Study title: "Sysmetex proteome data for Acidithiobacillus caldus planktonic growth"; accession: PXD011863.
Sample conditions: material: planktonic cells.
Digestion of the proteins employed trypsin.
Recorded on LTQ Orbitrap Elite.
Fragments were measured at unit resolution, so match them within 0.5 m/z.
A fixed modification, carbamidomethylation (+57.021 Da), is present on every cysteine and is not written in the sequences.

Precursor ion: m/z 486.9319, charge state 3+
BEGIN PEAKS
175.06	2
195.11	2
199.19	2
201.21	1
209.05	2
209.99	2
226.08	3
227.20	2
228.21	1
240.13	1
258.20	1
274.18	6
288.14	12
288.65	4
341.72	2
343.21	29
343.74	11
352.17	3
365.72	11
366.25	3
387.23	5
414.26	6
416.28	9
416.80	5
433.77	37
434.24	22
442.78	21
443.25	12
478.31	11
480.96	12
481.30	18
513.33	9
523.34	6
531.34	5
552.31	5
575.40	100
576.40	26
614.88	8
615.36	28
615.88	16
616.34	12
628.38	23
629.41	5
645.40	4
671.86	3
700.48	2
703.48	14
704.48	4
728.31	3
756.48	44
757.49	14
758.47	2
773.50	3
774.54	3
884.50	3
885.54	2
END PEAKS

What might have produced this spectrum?
RAGEVDKQPGFVR
Posterior probability: 99%

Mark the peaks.
- y(1), 175.06
- y(2), 274.18
- y(5)++, 288.14
- y(6)++, 352.17
- b(4), 414.26
- y(7)++, 416.28
- b(8)-H2O++, 433.77
- b(8)++, 442.78
- y(4), 478.31
- prec-H2O+++, 481.30
- b(5), 513.33
- y(9)++, 523.34
- y(5), 575.40
- y(5) M+1, 576.40
- b(6), 628.38
- b(6) M+1, 629.41
- y(6), 703.48
- y(6) M+1, 704.48
- b(7), 756.48
- b(7) M+1, 757.49
- b(8), 884.50
- b(8) M+1, 885.54

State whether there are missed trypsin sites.
The chain stayed uncut after R1 and K7, which makes 2.

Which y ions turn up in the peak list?
y1, y2, y4, y5, y6, y7 and y9.